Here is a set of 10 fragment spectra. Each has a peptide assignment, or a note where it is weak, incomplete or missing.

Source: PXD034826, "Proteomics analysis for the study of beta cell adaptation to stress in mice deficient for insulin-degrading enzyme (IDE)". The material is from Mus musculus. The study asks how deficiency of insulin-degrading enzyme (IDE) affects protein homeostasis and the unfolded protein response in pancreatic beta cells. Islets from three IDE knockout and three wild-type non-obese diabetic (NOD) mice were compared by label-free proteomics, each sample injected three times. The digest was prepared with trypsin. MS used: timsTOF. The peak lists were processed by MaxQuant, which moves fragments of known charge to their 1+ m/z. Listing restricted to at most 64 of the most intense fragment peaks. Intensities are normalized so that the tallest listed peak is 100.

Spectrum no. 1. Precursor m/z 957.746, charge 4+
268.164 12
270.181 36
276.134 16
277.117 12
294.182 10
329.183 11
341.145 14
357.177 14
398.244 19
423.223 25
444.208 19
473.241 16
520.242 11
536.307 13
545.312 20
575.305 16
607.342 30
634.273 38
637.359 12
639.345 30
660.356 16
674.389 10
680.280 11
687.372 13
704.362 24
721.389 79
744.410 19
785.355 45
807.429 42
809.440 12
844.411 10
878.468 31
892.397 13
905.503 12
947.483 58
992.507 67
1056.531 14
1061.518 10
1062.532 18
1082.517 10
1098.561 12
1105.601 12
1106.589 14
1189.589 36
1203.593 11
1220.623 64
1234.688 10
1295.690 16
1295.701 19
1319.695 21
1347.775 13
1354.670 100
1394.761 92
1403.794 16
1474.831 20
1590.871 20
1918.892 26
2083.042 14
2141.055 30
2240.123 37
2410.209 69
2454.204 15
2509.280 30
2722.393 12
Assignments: b23 2410.21, y9 992.51, b10 1220.62, y7 807.43, b2 270.18, y8 878.47, b24 2509.28, y12 1319.70, b4 545.31, b3 398.24, b6 744.41, b25-H2O++ 1295.69, y6 660.36, b18 2083.04, y10 1105.60, b10-NH3 1203.59
Top hit: [Carbamidomethyl]-LVQFQAPHLEEPHLGLESGVGGGVVDLNAFDSTLPK - 40%

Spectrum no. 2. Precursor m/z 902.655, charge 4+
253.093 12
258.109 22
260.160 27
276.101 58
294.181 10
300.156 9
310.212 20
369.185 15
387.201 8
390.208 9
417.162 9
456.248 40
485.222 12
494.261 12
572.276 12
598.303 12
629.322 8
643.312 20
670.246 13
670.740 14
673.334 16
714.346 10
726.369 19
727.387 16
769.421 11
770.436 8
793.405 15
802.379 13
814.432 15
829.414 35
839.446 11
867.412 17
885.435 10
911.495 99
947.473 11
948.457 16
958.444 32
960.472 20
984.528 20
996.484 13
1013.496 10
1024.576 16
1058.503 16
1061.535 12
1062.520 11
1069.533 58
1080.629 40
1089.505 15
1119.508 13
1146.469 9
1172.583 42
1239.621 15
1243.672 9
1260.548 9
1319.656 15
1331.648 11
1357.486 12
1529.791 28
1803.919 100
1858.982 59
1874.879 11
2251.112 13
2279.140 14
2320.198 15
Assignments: y19++ 1069.53, y10 1172.58, y7 829.41, y8 958.44, y5 643.31, b12-NH3++ 670.74, y20 2251.11, b12-H2O++ 670.25, b12 1357.49, y4 572.28, b2 253.09, y17-NH3 1874.88, y2 294.18, b23-NH3++ 1260.55
Top hit: HDSEQDNSDNNTIFVQGLGENVTIESVADYFK, carrying a sodium ion in place of a proton (+21.982 Da) at an undetermined site - 40%

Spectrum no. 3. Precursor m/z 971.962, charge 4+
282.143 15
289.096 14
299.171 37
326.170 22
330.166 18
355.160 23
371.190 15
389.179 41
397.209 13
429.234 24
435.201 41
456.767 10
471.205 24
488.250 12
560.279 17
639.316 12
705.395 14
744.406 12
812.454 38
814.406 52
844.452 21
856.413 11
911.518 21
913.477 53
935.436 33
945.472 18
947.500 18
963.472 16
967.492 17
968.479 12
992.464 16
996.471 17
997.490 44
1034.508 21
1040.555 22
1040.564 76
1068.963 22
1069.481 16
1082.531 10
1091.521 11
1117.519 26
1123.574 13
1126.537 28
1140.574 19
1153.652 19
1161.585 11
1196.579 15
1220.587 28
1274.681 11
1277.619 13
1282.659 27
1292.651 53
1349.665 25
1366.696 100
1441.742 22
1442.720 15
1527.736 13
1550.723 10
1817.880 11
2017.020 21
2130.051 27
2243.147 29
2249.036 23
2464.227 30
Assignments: b3 299.17, y8 992.46, b3-NH3 282.14, b14-NH3 1527.74, y10 1277.62, y10++ 639.32, y9 1091.52, b8-NH3 856.41
Top hit: NALPYQVSLNSGYHFC[Carbamidomethyl]GGSLINSQWVVSAAH[Carbamidomethyl]C[Carbamidomethyl]YK - 20%; NALPYQVSLNSGYH[Carbamidomethyl]FC[Carbamidomethyl]GGSLINSQWVVSAAHC[Carbamidomethyl]YK - 10%

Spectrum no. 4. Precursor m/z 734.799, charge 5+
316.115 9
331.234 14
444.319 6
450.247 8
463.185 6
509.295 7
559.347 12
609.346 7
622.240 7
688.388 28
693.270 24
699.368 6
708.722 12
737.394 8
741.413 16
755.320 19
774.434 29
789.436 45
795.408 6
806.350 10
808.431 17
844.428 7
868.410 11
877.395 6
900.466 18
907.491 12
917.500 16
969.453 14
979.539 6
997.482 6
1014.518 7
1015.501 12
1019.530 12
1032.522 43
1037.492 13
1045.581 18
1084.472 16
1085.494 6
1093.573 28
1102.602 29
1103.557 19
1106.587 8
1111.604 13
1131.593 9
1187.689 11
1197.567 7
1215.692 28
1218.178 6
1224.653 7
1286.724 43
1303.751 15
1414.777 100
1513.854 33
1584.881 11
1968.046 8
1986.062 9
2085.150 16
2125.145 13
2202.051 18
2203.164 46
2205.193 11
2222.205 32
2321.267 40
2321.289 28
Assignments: y7 789.44, y9 1032.52, b12 1093.57, y6 688.39, y8-NH3 900.47, b18-NH3++ 808.43, y8 917.50, y3 331.23, y34+++ 1111.60, y9-NH3 1015.50, y5 559.35, y10 1131.59, y8-H2O++ 450.25, y9-H2O 1014.52, y4 444.32
Top hit: HVTVIGGGLMGAGIAQVAAATGH[Carbamidomethyl]TVVLVDQTEDILAK - 25%; HVTVIGGGLM[Carbamidomethyl]GAGIAQVAAATGHTVVLVDQTEDILAK - 5%

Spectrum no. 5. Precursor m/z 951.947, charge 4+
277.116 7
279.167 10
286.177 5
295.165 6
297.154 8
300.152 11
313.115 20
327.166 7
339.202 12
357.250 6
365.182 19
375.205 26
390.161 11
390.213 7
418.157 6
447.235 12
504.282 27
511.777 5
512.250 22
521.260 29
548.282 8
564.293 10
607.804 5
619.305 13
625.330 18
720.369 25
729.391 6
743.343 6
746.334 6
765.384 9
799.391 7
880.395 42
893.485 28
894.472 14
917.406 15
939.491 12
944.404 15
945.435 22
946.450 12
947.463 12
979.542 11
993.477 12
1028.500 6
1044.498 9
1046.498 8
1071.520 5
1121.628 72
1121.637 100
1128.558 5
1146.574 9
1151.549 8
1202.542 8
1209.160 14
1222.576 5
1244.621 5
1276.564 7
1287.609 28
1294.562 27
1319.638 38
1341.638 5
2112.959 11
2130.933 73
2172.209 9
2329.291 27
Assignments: y8 880.40, y7 720.37, y9 993.48, y4 447.24, b10 1046.50, y5 548.28, y24-H2O++ 1276.56, y3 390.21, b8-NH3 799.39, b10-H2O 1028.50, b7 729.39, b11-NH3 1128.56, b3 286.18
Top hit: LATPAQFSETVSAVC[Carbamidomethyl]LPSADEDFPAGM[Oxidation]LC[Carbamidomethyl]ATTGWGK picked at isotope +3 - 70%; LATPAQFSETVSAVC[Carbamidomethyl]LP[Oxidation]SADEDFPAGMLC[Carbamidomethyl]ATTGWGK picked at isotope +3 - 10%; LATPAQFSETVSAVC[Carbamidomethyl]LPSADEDFP[Oxidation]AGMLC[Carbamidomethyl]ATTGWGK picked at isotope +3 - 10%

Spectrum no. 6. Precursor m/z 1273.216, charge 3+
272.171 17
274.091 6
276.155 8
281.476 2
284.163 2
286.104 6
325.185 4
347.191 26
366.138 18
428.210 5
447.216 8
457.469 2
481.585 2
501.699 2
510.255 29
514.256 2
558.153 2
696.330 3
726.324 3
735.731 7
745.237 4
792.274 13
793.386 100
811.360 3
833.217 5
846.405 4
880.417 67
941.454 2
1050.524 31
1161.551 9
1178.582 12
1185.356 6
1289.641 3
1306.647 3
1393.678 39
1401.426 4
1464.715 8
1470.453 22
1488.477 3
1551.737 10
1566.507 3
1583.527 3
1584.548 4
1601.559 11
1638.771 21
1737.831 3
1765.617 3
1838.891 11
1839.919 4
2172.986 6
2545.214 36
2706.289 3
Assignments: y6 793.39, y7 880.42, y12 1393.68, y9 1050.52, y4 510.26, y3 347.19, b13-H2O 1470.45, y15 1638.77, y10 1178.58, y17 1838.89, b14 1601.56, y14 1551.74, y10-NH3 1161.55, y2 276.16, y13 1464.72, b10 1185.36, b7-NH3 833.22, b12 1401.43, y11 1306.65, b13 1488.48, b14-H2O 1583.53, y5 696.33, b5-NH3 558.15
Top hit: QGDNC[Carbamidomethyl]DC[Carbamidomethyl]DGYTDSIYTISISSASQQGLSPWYAEK picked at isotope +1 - 99%

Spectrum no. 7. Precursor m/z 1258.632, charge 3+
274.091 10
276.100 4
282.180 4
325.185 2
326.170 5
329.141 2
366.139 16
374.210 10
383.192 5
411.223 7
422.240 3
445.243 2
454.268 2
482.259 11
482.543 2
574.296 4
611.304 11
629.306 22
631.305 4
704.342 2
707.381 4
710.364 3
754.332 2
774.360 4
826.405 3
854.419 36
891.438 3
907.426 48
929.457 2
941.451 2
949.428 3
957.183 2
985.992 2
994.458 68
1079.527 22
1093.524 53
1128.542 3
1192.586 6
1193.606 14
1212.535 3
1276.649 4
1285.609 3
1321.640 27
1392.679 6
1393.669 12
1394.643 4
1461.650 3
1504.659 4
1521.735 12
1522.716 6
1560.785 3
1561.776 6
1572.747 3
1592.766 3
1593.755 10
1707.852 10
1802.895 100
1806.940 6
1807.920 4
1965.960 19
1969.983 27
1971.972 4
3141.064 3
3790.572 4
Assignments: y18 1802.90, y10 994.46, y11 1093.52, y9 907.43, b7 854.42, b17 1969.98, y13 1321.64, b9 1079.53, b5 629.31, y19 1965.96, y15 1521.74, int PLAEAE 611.30, int PVEGV 482.26, y4 374.21, b15 1707.85, int PLAE 411.22, y14 1392.68, y12 1192.59, b16 1806.94, b14 isotope 1561.78, int PVE 326.17, int PVEG 383.19, int PLA 282.18, y6 574.30, y16 1592.77, b14 1560.79, int PQPV 422.24, int QPV 325.19, int YPLA 445.24
Top hit: LTYHNPQPQPVEGVFVYPLAEAEVVSGFEAEAAGR picked at isotope +2 - 99%

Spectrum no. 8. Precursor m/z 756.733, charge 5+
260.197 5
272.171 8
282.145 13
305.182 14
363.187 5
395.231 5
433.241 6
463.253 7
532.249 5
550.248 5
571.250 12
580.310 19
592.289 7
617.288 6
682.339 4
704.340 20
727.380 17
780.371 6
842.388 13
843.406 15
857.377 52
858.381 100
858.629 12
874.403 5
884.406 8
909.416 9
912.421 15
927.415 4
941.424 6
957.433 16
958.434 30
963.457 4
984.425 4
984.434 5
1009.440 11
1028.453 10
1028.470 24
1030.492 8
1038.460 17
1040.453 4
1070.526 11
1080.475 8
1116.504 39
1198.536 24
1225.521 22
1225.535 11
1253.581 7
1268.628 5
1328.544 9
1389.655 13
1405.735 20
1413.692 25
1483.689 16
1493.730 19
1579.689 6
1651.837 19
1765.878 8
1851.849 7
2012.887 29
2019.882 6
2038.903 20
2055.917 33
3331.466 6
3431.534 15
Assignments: y10 1038.46, y14 1483.69, b25+++ 957.43, y3 305.18, y16++ 842.39, y9 909.42, y12 1253.58, y6 592.29, y5 463.25, y18 1851.85, y8 780.37
Top hit: GEVAEMFSYEESNPK[GG]DPAAETESKEESTEASASK picked at isotope +1 - 85%

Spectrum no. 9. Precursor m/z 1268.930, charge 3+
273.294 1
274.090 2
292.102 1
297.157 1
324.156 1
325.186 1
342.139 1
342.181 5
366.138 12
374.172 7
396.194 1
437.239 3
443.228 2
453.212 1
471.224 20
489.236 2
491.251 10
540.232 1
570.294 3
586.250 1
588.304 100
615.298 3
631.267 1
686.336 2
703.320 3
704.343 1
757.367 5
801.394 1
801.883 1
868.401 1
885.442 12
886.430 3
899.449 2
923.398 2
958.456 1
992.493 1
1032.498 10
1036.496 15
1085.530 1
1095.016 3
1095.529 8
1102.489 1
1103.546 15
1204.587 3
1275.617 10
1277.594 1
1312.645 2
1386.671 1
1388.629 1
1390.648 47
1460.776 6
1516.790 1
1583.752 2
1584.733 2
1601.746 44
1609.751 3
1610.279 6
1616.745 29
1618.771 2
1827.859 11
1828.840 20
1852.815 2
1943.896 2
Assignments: y5 588.30, b13 1390.65, b15 1616.75, int PPFE 471.22, b10 1103.55, b8 885.44, b9 1032.50, y4 491.25, b12 1275.62, int PFE 374.17, int PPF 342.18, b7 757.37, b5 615.30, y6 703.32, b11 1204.59, y5-H2O 570.29, y19++ 1095.02, int EPPL 437.24, b6 686.34, b10-H2O 1085.53, b8-NH3 868.40, int PEP 324.16
Top hit: KEIEDAAQFATADPEPPLEELGYHIYSSDPPFEV - 90%

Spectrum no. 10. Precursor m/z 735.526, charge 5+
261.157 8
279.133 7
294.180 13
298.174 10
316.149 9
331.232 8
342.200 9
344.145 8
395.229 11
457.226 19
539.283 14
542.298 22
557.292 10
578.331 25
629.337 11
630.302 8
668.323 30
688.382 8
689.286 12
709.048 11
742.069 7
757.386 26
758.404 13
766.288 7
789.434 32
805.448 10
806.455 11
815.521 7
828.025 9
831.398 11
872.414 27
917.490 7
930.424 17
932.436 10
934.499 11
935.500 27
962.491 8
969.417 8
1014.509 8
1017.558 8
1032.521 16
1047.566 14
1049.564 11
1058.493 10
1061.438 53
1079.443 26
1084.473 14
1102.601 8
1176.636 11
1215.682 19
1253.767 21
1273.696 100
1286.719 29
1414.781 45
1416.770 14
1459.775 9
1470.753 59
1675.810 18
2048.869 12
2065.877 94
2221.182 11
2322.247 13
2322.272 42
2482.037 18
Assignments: y17 2065.88, b9-H2O 1061.44, b6-H2O 668.32, y7 872.41, b9 1079.44, y6 757.39, y4 542.30, b5-H2O 539.28, y2 294.18, b12-NH3++ 689.29, y3 395.23, y8 1058.49, b5 557.29, int DLS 316.15, int DDL 344.15
Top hit: EALKDEYDDLSDLTPAQQETLSDWDSQFTFK, carrying a calcium ion in place of two protons (+37.947 Da) at an undetermined site - 40%